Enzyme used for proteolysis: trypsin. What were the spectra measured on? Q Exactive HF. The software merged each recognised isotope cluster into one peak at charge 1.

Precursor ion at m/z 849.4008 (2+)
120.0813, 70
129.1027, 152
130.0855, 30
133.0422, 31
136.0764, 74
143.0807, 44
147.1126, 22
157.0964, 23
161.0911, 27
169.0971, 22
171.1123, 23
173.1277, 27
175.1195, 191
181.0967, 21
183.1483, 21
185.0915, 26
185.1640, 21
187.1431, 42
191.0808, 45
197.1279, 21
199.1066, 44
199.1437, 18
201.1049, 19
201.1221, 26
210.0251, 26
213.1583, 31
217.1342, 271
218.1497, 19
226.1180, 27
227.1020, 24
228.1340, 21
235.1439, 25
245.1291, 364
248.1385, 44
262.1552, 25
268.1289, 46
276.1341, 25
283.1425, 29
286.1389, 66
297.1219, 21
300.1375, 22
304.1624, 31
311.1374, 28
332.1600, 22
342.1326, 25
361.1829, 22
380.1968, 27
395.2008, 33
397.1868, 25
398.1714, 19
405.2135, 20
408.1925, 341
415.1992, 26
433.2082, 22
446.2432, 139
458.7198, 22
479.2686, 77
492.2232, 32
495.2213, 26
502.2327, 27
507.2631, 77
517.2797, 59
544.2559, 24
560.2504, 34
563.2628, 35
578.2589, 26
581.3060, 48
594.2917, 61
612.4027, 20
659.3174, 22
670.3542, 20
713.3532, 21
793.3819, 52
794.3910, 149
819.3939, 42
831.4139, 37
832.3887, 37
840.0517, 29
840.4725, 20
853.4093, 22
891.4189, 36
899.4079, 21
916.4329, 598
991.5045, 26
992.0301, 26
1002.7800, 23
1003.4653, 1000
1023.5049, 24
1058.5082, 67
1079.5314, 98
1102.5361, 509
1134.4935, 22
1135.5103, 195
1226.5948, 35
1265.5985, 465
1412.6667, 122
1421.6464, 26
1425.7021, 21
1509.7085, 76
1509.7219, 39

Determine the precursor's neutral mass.
1696.787 Da; that is (m/z − 1.00728) times 2.

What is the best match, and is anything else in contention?
STPFYVSPQQAMADR
P(correct): 0.99

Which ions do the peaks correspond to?
1003.4653 y9 | 916.4329 y8 | 1102.5361 y10 | 1265.5985 y11 | 245.1291 PF internal | 408.1925 PFY internal | 217.1342 PF-28 internal | 175.1195 y1 | 1412.6667 y12 | 507.2631 PFYV internal | 136.0764 Imm-Y | 120.0813 Imm-F | 286.1389 b3 | 594.2917 PFYVS internal | 268.1289 b3-18 | 199.1066 TP internal | 1509.7219 y13 | 563.2628 y5 | 492.2232 y4 | 283.1425 FY-28 internal | 311.1374 FY internal | 161.0911 a2 | 226.1180 PQ internal | 502.2327 y9^2+ | 578.2589 b5-18 | 415.1992 b4-18 | 185.0915 SP internal | 157.0964 SP-28 internal | 171.1123 TP-28 internal | 361.1829 y3 | 433.2082 b4 | 458.7198 y8^2+ | 899.4079 y8-17 | 181.0967 TP-18 internal | 405.2135 a4

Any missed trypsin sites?
No missed cleavages.